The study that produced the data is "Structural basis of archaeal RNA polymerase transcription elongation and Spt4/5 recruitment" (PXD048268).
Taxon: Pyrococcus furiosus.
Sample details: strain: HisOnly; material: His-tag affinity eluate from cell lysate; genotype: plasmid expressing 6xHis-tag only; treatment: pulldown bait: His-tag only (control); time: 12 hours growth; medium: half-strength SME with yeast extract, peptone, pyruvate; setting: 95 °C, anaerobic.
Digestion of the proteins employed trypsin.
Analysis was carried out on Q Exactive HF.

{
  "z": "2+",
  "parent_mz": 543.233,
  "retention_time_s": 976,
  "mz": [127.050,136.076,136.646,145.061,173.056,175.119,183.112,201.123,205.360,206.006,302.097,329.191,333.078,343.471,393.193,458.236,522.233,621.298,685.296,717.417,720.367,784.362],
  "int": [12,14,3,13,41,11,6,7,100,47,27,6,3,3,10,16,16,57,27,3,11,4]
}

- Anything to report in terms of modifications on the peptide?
  Yes (oxidation on M8).

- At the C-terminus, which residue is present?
  R, arginine.

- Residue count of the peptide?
  It contains 9 residues.

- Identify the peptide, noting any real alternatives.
  1) GDEVYEAM(+15.99)R (confidence 99%)

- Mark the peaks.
  136.076: immonium Y, 145.061: a_2, 173.056: b_2, 175.119: y_1, 302.097: b_3, 329.191: y_3-CH4SO, 393.193: y_3, 458.236: y_4-CH4SO, 522.233: y_4, 621.298: y_5-CH4SO, 685.296: y_5, 720.367: y_6-CH4SO, 784.362: y_6

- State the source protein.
  Alanine--glyoxylate aminotransferase family protein (PFDSM3638_07380, A0A5C0XQV0), residues 323 to 331.

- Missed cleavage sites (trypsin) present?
  No site was missed.